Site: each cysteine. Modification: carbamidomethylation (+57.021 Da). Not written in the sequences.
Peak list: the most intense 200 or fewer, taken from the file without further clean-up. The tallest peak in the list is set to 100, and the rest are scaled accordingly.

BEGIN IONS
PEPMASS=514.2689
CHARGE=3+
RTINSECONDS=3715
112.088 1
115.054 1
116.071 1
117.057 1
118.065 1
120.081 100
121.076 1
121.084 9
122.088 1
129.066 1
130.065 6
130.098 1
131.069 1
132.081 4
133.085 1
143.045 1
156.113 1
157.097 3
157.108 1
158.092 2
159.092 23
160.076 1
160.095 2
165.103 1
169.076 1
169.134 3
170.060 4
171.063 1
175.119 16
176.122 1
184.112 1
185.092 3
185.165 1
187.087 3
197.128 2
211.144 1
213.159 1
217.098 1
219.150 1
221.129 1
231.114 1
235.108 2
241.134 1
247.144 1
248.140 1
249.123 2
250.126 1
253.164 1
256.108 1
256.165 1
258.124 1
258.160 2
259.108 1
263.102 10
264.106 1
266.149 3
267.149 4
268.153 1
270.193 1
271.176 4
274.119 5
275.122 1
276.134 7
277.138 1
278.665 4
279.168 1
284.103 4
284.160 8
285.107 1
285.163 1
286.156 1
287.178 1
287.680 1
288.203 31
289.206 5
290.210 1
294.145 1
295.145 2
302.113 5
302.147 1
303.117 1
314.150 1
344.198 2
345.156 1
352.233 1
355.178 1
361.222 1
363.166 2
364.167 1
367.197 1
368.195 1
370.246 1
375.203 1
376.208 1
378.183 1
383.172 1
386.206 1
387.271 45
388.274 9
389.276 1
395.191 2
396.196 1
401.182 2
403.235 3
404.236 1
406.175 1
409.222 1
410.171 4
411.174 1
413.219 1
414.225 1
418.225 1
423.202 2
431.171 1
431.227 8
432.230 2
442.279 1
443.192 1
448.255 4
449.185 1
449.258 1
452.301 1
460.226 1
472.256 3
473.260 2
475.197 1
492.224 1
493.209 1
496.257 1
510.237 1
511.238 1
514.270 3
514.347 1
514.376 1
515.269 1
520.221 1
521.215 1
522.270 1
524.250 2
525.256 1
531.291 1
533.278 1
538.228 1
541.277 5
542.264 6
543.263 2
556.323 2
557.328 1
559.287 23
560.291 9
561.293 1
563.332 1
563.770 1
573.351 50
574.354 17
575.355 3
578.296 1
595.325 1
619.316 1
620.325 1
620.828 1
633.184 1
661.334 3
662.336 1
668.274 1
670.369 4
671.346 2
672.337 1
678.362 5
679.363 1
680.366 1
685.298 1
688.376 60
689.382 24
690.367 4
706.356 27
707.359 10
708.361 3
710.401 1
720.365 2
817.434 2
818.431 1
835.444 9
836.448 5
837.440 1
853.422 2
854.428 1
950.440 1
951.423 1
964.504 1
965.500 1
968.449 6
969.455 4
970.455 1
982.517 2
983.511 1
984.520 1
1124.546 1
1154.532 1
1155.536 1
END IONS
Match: SPVFQFFDWVLR
Match probability: 99%
Alternative assignments: none
Modified residues: none; Molecular formula: C77H105N17O17; Calculated monoisotopic mass: 1539.7874 Da; Error: -1.7 ppm; Source protein: Urea transporter 2 (SLC14A2, Q15849); Location: 575-586; Neutral mass: 1539.785 Da; Order taken from the database: S1-P2
Peak assignments: imm. R-NH3 = 112.088; imm. F = 120.081; imm. F M+1 = 121.084; imm. F M+2 = 122.088; a2 = 157.097; y1-H2O = 157.108; y1-NH3 = 158.092; imm. W = 159.092; imm. W M+1 = 160.095; internal PV-CO = 169.134; y1 = 175.119; y1 M+1 = 176.122; b2 = 185.092; internal VL-CO = 185.165; internal PV = 197.128; internal VL = 213.159; internal VF-CO = 219.150; internal FD-CO = 235.108; internal VF = 247.144; internal FQ-CO = 248.140; a3 = 256.165; internal WV-CO = 258.160; internal FD = 263.102; internal FD M+1 = 264.106; b3-H2O = 266.149; internal FF-CO = 267.149; internal FF-CO M+1 = 268.153; y2-H2O = 270.193; y2-NH3 = 271.176; internal DW-CO = 274.119; internal DW-CO M+1 = 275.122; internal FQ = 276.134; internal FQ M+1 = 277.138; y4-NH3^2+ = 278.665; y4-NH3^2+ M+1 = 279.168; b3 = 284.160; b3 M+1 = 285.163; internal WV = 286.156; y4^2+ = 287.178; y4^2+ M+1 = 287.680; y2 = 288.203; y2 M+1 = 289.206; y2 M+2 = 290.210; internal FF = 295.145; internal DW = 302.113; internal DW M+1 = 303.117; internal PVF = 344.198; y3-NH3 = 370.246; internal VFQ = 375.203; internal VFQ M+1 = 376.208; y3 = 387.271; y3 M+1 = 388.274; y3 M+2 = 389.276; internal DWV = 401.182; a4 = 403.235; a4 M+1 = 404.236; y6-H2O^2+ = 409.222; internal FFD = 410.171; internal FFD M+1 = 411.174; b4-H2O = 413.219; b4-H2O M+1 = 414.225; y6^2+ = 418.225; internal FQF = 423.202; b4 = 431.227; b4 M+1 = 432.230; internal PVFQ = 472.256; internal PVFQ M+1 = 473.260; precursor^3+ = 514.270; internal VFQF = 522.270; a5 = 531.291; internal QFFD = 538.228; b5-H2O = 541.277; b5-NH3 = 542.264; b5-NH3 M+1 = 543.263; y4-NH3 = 556.323; y4-NH3 M+1 = 557.328; b5 = 559.287; b5 M+1 = 560.291; b5 M+2 = 561.293; y4 = 573.351; y4 M+1 = 574.354; y4 M+2 = 575.355; y5-H2O = 670.369; y5-NH3 = 671.346; a6 = 678.362; a6 M+1 = 679.363; a6 M+2 = 680.366; y5 = 688.376; y5 M+1 = 689.382; b6 = 706.356; b6 M+1 = 707.359; b6 M+2 = 708.361; y6-H2O = 817.434; y6-H2O M+1 = 818.431; y6 = 835.444; y6 M+1 = 836.448; b7 = 853.422; b7 M+1 = 854.428; b8-H2O = 950.440; b8-NH3 = 951.423; y7-H2O = 964.504; y7-H2O M+1 = 965.500; b8 = 968.449; b8 M+1 = 969.455; b8 M+2 = 970.455; y7 = 982.517; b9 = 1154.532; b9 M+1 = 1155.536

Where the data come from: The sample was prepared from Homo sapiens. The protease used was trypsin. The technique used to fragment the peptides was HCD.